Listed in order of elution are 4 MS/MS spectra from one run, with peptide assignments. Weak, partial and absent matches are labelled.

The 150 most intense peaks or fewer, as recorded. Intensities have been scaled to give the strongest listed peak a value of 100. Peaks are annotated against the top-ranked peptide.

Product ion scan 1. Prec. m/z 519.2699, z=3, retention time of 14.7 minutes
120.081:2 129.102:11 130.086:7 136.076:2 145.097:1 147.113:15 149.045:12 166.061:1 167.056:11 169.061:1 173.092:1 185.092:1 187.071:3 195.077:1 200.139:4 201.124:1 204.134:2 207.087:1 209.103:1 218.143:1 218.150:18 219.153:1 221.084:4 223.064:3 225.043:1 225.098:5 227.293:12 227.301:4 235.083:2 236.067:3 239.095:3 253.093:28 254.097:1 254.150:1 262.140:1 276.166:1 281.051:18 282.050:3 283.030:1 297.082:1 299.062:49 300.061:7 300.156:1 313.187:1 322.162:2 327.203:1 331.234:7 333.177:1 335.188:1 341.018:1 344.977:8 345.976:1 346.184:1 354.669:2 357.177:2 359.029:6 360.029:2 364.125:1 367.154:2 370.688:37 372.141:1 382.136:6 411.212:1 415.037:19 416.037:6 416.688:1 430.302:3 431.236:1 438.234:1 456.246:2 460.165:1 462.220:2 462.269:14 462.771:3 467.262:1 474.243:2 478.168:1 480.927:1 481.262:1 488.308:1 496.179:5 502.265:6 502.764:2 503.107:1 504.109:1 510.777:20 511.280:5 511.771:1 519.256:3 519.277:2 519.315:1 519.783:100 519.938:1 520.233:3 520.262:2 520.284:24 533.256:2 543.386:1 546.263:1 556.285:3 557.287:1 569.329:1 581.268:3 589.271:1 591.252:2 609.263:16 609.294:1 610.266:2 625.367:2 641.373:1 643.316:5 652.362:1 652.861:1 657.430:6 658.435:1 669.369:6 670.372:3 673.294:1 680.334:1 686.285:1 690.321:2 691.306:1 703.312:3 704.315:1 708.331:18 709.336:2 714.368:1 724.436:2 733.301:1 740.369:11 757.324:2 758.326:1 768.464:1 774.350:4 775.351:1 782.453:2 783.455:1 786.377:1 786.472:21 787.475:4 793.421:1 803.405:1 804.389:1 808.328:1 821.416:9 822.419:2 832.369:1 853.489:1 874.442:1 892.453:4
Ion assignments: y(1) +K at 147.113; y(2) +D at 262.140; y(4) +LI at 488.308; y(5) +H at 625.367; y(5)²⁺ at 313.187; y(6) +V at 724.436; y(12)²⁺ at 652.362; y(13)³⁺ +H at 480.927; b(2) +DH at 253.093; b(7) at 733.301; b(7)²⁺ at 367.154; b(8) +V at 832.369; b(8)²⁺ at 416.688; y(1)-H2O at 129.102; y(1)-NH3 at 130.086; b(2)-H2O at 235.083; b(3)-H2O at 372.141; a(2) at 225.098; b(2) M+1 at 254.097; y(13)³⁺ M+1 at 481.262; y(12)²⁺ M+1 at 652.861
Candidate peptides:
#1 DHHATNGVVHLIDK - weak
#2 NGRVEIIANDQGNR - very weak

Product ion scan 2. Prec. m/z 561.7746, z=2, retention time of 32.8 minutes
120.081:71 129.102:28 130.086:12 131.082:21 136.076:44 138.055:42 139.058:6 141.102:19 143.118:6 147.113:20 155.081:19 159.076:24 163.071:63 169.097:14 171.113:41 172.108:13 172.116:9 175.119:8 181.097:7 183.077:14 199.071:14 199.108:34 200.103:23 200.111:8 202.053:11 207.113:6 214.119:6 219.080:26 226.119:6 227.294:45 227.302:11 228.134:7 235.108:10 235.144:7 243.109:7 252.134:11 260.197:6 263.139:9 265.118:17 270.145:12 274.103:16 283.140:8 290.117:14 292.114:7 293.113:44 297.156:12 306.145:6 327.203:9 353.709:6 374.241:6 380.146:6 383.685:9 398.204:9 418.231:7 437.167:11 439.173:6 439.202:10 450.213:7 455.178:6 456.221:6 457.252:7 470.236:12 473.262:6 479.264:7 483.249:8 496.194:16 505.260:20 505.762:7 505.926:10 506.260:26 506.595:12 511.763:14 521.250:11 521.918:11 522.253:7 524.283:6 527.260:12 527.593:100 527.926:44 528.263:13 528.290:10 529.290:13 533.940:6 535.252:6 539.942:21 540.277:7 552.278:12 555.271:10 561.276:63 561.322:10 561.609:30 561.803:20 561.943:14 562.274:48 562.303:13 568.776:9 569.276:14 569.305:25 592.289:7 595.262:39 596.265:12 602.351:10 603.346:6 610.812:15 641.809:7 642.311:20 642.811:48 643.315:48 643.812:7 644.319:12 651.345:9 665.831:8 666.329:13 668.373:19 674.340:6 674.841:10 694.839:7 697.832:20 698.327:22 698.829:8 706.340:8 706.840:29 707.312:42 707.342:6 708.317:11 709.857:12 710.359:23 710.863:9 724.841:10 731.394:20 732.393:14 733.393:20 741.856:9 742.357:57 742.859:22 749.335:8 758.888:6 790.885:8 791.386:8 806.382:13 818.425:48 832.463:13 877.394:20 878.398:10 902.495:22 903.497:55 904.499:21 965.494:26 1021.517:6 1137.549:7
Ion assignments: y(2) +SG at 163.071; y(3) +E at 292.114; y(4) +Y at 455.178; b(2) +VN at 214.119; b(4) +QN at 456.221; b(5) +L at 569.305; b(6) +V at 668.373; y(3)-H2O at 274.103; y(4)-H2O at 437.167; b(4)-NH3 at 439.202; b(5)-NH3 at 552.278; b(6)-NH3 at 651.345; immonium Y at 136.076
Candidate peptides:
#1 VNQNLVYESG - moderate

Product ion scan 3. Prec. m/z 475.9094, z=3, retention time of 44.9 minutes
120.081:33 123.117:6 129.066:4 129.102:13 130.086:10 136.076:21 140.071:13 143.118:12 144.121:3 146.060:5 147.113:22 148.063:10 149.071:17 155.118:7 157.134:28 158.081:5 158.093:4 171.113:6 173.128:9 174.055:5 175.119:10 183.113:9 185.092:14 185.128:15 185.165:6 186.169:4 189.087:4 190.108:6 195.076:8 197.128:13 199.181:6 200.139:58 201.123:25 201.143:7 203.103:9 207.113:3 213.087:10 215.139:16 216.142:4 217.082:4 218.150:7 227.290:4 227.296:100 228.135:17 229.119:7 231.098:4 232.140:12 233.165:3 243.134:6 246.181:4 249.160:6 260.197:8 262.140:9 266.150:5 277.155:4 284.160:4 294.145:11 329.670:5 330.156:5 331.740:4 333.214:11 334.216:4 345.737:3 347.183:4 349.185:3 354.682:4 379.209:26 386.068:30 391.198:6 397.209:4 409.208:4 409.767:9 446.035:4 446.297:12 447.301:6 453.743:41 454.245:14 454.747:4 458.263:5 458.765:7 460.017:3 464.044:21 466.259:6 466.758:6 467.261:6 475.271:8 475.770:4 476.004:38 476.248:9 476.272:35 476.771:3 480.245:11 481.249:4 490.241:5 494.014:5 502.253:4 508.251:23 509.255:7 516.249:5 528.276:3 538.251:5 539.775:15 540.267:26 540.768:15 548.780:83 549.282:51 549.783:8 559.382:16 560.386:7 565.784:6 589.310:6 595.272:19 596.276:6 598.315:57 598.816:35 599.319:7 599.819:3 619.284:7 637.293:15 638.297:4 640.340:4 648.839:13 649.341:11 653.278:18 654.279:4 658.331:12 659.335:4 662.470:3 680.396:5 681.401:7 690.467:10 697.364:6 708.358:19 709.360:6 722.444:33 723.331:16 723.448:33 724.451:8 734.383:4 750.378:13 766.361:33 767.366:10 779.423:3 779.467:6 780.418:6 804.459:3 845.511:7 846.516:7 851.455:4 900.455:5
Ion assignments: y(1) +R at 175.119; y(2) +G at 232.140; y(3) +F at 379.209; y(3)²⁺ at 190.108; y(4) +E at 508.251; y(5) +E at 637.293; y(6) +L at 750.378; y(7)²⁺ +R at 453.743; y(8)²⁺ +W[Trp->Kynurenin] at 548.780; y(9)²⁺ +V at 598.315; y(10)²⁺ +T at 648.839; b(2) +ET at 231.098; y(1)-NH3 at 158.093; y(4)-H2O at 490.241; y(5)-H2O at 619.284; y(8)-H2O²⁺ at 539.775; y(8)-NH3²⁺ at 540.267; y(9)-H2O²⁺ at 589.310; b(2)-H2O at 213.087; b(5)-H2O at 658.331; b(5)-H2O²⁺ at 329.670; b(7)-H2O at 900.455; a(2) at 203.103; internal TVW[Trp->Kynurenin] at 391.198; internal RLEE at 528.276; immonium F at 120.081; y(7)²⁺ M+1 at 454.245; y(7)²⁺ M+2 at 454.747; y(4) M+1 at 509.255; y(8)-NH3²⁺ M+1 at 540.768; y(8)²⁺ M+1 at 549.282; y(8)²⁺ M+2 at 549.783; y(9)²⁺ M+1 at 598.816; y(9)²⁺ M+2 at 599.319; y(9)²⁺ M+3 at 599.819; y(5) M+1 at 638.297; y(10)²⁺ M+1 at 649.341; b(5)-H2O M+1 at 659.335
Candidate peptides:
#1 ETVW[Trp->Kynurenin]RLEEFGR - strong
Chemical formula: C63H96N18O20 | Taxon: Homo sapiens | Order taken from the database: none

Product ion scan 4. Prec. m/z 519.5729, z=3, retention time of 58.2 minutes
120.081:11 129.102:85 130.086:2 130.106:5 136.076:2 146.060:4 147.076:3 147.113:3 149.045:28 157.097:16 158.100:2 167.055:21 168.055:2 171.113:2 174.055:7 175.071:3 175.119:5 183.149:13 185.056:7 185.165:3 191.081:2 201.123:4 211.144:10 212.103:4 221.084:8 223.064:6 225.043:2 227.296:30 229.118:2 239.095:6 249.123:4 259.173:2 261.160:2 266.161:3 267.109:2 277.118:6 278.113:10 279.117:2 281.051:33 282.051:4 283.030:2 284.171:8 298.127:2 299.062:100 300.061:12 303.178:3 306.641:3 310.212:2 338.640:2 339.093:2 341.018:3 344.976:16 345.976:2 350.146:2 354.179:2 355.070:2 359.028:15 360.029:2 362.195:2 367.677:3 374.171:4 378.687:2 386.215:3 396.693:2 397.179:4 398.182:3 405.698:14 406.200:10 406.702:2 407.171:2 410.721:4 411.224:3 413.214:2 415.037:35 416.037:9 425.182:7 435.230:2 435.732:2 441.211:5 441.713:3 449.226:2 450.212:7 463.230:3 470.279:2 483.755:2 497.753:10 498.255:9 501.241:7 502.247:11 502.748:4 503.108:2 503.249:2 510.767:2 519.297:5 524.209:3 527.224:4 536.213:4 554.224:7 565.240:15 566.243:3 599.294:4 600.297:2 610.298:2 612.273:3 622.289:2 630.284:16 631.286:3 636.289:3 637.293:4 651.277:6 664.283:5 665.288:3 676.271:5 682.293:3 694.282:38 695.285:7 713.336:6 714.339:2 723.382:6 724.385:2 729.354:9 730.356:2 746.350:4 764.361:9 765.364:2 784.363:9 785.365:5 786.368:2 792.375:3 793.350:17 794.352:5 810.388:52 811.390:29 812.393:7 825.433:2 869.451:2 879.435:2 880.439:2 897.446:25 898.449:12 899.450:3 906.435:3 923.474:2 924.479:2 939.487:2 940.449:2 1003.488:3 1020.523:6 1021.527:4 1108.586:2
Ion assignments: y(1) +R at 175.119; y(2) +Q at 303.178; y(3) +M[Oxidation] at 450.212; y(4) +D at 565.240; y(5) +E at 694.282; y(6) +V at 793.350; y(6)²⁺ at 397.179; y(7) +L at 906.435; y(8) +P at 1003.488; y(8)²⁺ at 502.247; b(2) +SW[Trp->Kynurenin] at 278.113; b(3) +F at 425.182; b(4) +E at 554.224; b(5) +P at 651.277; b(6) +L at 764.361; y(3)-CH4SO at 386.215; y(4)-CH4SO at 501.241; y(5)-CH4SO at 630.284; y(5)-H2O at 676.271; y(5)-H2O²⁺ at 338.640; y(6)-CH4SO at 729.354; y(8)-CH4SO at 939.487; b(3)-H2O at 407.171; b(4)-H2O at 536.213; b(6)-H2O at 746.350; immonium F at 120.081; b(2) M+1 at 279.117; y(8)²⁺ M+1 at 502.748; y(8)²⁺ M+2 at 503.249; y(4) M+1 at 566.243; y(5)-CH4SO M+1 at 631.286; y(5) M+1 at 695.285; y(6)-CH4SO M+1 at 730.356; b(6) M+1 at 765.364; y(6) M+1 at 794.352
Candidate peptides:
#1 SW[Trp->Kynurenin]FEPLVEDM[Oxidation]QR - strong
Chemical formula: C68H101N17O23S | Taxon: Homo sapiens | Order taken from the database: S1-W2

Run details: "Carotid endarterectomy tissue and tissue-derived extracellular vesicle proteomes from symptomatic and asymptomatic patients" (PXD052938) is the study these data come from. The origin of the sample is Homo sapiens. Proteins were subjected to digestion with trypsin. The measurements used Orbitrap Exploris 480 as the mass spectrometer and HCD for fragmentation.